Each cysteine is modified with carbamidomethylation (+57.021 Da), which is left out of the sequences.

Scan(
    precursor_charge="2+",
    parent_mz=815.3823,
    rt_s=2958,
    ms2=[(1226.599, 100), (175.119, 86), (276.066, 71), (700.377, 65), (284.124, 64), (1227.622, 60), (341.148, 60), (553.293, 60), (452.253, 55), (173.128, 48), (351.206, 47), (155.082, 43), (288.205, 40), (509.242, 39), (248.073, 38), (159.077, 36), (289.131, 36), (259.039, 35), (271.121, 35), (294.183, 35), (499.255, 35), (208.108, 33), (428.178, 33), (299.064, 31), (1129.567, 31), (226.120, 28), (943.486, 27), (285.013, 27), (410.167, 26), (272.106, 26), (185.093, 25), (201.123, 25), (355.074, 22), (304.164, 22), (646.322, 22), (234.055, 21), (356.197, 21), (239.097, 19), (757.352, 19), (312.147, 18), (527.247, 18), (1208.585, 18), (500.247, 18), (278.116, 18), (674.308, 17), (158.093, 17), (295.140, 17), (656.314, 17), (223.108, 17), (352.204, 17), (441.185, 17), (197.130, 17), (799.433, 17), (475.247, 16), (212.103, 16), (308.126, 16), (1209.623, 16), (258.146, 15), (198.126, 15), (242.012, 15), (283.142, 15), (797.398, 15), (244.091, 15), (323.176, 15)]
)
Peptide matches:
  DCKPGEGSVFTTGFK, very high, 99%
PTMs: only the fixed ones
Theoretical neutral mass: 1628.7505 Da
Precursor error: -0.3 ppm
Explained intensity: 38%
Bonds covered: 10 of 14
From protein: Steryl-sulfatase (STS, P08842)
Organism: Homo sapiens
Neutral mass: 1628.750 Da
Peaks accounted for:
y2 +FK	294.183
y3 +G	351.206
y4 +T	452.253
y5 +T	553.293
y6 +F	700.377
y7 +V	799.433
y9 +GS	943.486
y11 +GE	1129.567
y12 +P	1226.599
b2 +DC	276.066
y12-H2O	1208.585
a2	248.073
internal PGE	284.124
internal PGEG	341.148
internal PGEGS	428.178
internal PGEGSV	527.247

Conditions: Biological source: Homo sapiens. The digest was prepared with trypsin. Instrument used: Q Exactive.